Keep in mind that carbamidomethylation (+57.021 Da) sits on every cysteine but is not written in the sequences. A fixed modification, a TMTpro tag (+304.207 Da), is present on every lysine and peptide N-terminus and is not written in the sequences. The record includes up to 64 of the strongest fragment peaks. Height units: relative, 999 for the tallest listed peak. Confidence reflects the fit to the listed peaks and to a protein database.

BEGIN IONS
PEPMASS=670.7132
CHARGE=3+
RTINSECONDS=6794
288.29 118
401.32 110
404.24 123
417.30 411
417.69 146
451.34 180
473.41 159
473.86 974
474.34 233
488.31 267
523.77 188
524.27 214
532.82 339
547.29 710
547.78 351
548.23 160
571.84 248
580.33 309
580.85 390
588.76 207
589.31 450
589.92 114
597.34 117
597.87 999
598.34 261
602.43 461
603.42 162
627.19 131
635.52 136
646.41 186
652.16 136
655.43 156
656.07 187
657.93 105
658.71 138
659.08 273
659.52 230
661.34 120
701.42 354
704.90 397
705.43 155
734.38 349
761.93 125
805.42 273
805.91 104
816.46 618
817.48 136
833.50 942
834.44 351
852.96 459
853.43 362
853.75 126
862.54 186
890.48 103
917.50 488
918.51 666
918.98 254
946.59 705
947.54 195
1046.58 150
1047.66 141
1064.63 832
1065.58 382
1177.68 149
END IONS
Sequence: VSENVIFTDVNSILR
Conf.: 99%
Formula: C83[13C]7H149N21[15N]2O28 | Matched intensity: 62% | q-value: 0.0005 | Measured neutral mass: 2009.118 Da
Ion assignments: y2+ = 288.29, y3+ = 401.32, b1+ = 404.24, b2-H2O+ = 473.41, y4+ = 488.31, y9++ = 532.82, b7++ = 547.29, y10++ = 589.31, b8++ = 597.87, y5+ = 602.43, y5+ M+1 = 603.42, b9-H2O++ = 646.41, b9++ = 655.43, y6+ = 701.42, b10++ = 704.90, b4+ = 734.38, b11++ = 761.93, b12++ = 805.42, y7+ = 816.46, y7+ M+1 = 817.48, b5+ = 833.50, b5+ M+1 = 834.44, b13-H2O++ = 852.96, y8+ = 917.50, b14++ = 918.51, b6+ = 946.59, b6+ M+1 = 947.54, y9-H2O+ = 1046.58, y9+ = 1064.63, y9+ M+1 = 1065.58, y10+ = 1177.68

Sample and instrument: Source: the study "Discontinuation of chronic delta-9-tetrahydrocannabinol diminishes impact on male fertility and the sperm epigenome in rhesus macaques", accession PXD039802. Origin (species): Macaca mulatta. Conditions of this sample: run type: fraction series; material: seminal fluid; mixed conditions: pre-THC, moderate THC, heavy THC and post-discontinuation samples plus pooled reference. The digesting enzyme was trypsin. Instrument used: Orbitrap Fusion. MS2 resolution: low (0.5 m/z tolerance).